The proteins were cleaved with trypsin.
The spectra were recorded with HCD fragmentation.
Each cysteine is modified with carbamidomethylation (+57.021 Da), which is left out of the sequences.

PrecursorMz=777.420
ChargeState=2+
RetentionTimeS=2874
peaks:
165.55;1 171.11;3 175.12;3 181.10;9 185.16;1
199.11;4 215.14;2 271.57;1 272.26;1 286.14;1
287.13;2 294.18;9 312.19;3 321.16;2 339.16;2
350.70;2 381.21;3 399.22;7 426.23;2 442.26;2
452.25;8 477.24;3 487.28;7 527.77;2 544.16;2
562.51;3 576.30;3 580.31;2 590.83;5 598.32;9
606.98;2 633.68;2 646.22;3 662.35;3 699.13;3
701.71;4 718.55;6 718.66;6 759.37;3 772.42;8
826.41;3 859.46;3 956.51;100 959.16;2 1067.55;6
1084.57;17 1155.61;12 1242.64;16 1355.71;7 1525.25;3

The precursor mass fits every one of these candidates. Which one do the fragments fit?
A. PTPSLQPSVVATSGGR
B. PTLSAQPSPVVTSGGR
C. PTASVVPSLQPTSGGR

It is B, PTLSAQPSPVVTSGGR. Matched fragment ions of the b and y series: 4 for A, 14 for B and 4 for C.

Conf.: 0.99
Labelled peaks:
175.12 → y1
477.24 → y5
576.30 → y6
772.42 → y8
859.46 → y9
956.51 → y10
1084.57 → y11
1155.61 → y12
1242.64 → y13
1355.71 → y14
199.11 → b2
312.19 → b3
399.22 → b4
598.32 → b6
1067.55 → y11-NH3
181.10 → b2-H2O
294.18 → b3-H2O
381.21 → b4-H2O
452.25 → b5-H2O
580.31 → b6-H2O
171.11 → a2
215.14 → internal TL
287.13 → internal SAQ